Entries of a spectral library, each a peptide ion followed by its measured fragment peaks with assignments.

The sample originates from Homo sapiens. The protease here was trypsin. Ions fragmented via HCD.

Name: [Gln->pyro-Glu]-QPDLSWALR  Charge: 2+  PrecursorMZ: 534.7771
[154.6540, 2]
[167.0552, 9]
[169.2045, 3]
[174.0346, 4]
[175.1189, 22] = y(1)
[178.3897, 3]
[181.0966, 5] = a(2)
[201.1235, 24] = int(LS)
[209.0920, 41] = b(2)
[229.1174, 5] = int(DL)
[239.0945, 15]
[284.0107, 4]
[284.6615, 3]
[288.2027, 19] = y(2)
[296.1244, 4] = a(3)
[298.1411, 6]
[299.0607, 20]
[324.1187, 54] = b(3)
[336.6365, 3]
[359.2398, 39] = y(3)
[372.7617, 5]
[409.2083, 19]
[416.4301, 4]
[462.5978, 4]
[506.2236, 15] = b(5)-18
[524.2366, 8] = b(5)
[545.3191, 76] = y(4)
[614.3437, 6] = y(5)-18
[632.3525, 100] = y(5)
[692.3029, 6] = b(6)-18
[860.4613, 8] = y(7)
Estimated confidence: 0.99